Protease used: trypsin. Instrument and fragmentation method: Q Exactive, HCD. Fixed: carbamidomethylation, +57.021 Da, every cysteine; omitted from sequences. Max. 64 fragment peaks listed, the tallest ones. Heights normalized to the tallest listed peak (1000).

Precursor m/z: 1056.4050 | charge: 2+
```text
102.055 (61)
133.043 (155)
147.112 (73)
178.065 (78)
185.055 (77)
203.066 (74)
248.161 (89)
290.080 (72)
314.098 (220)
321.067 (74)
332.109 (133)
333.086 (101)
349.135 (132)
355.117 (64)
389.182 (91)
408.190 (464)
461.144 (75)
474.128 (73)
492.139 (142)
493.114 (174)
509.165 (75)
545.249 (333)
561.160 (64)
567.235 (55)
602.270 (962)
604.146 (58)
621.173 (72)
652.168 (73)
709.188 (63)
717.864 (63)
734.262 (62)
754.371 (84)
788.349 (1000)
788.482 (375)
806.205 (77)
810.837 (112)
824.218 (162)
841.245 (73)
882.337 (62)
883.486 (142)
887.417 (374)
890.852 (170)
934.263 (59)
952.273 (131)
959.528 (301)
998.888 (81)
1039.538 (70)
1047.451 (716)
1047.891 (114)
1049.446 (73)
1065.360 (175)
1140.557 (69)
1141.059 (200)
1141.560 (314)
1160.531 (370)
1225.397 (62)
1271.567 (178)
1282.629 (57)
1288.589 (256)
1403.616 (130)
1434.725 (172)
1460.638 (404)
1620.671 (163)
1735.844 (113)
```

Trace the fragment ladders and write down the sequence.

The precursor at m/z 1056.4050, charge 2+, has a neutral mass of 2110.795 Da.

y series | from C-terminus | start H2O + H+ (19.018):
y1 147.112: +128.094 = K
y2 248.161: +101.049 = T
y3 408.190: +160.029 = C(+57.02)
y4 545.249: +137.059 = H
y5 602.270: +57.021 = G
y6 788.349: +186.079 = W
y7 887.417: +99.068 = V
y8 1047.451: +160.034 = C(+57.02)
y9 1160.531: +113.080 = L/I
y10 1288.589: +128.058 = Q
y11 1403.616: +115.027 = D
y12 1460.638: +57.022 = G
y13 1620.671: +160.033 = C(+57.02)
Remainder from the last y ion to MH+: 491.13 = residues left unassigned

b series read N-terminus first; origin at a proton (1.007):
b2 203.066: +202.059 = perhaps A + M, or D + S (order unknown)
b3 332.109: +129.043 = E
b4 492.139: +160.030 = C(+57.02)
b5 652.168: +160.029 = C(+57.02)
b6 709.188: +57.020 = G
b7 824.218: +115.030 = D
b8 952.273: +128.055 = Q
b9 1065.360: +113.087 = L/I
b10 1225.397: +160.037 = C(+57.02)

These singly charged ions give only part of the sequence: [gap 202.059]ECCGDQLCVWGHCTK. Read L as L or I.

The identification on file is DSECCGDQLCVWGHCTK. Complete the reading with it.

DS accounts for the 202.059 gap (calc. 202.059).
The whole peptide comes to 2110.797 Da, against 2110.795 measured.

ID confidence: very high, 99%
Matched peaks:
ion	m/z
Imm-E	102.055
Imm-C(cam)	133.043
y1	147.112
b2-H2O	185.055
b2	203.066
y2	248.161
internal EC	290.080
b3-H2O	314.098
internal CC	321.067
b3	332.109
internal CGD	333.086
internal GHC	355.117
y3	408.190
internal CGDQ	461.144
b4-H2O	474.128
b4	492.139
internal CCGD	493.114
y4	545.249
y5	602.270
b5	652.168
b6	709.188
y6	788.349
b7-H2O	806.205
y13^2+	810.837
b7	824.218
y14-NH3^2+	882.337
y7	887.417
y14^2+	890.852
b8-H2O	934.263
b8	952.273
y16^2+	998.888
y8	1047.451
prec-NH3^2+	1047.891
b9	1065.360
y9	1160.531
b10	1225.397
y10-NH3	1271.567
y10	1288.589
y11	1403.616
y12	1460.638
y13	1620.671